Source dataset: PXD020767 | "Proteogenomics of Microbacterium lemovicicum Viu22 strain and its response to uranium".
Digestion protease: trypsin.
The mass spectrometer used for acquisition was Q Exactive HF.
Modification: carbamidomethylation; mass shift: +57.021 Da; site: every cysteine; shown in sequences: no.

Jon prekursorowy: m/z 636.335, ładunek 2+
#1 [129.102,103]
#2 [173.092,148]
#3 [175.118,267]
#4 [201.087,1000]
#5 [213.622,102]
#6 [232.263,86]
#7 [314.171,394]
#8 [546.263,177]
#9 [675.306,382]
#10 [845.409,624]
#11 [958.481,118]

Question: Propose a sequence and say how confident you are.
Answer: AELLGIEGGQER
Confidence: 0.99

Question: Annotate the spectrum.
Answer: 175.118 y1; 546.263 y5; 675.306 y6; 845.409 y8; 201.087 b2; 314.171 b3; 173.092 a2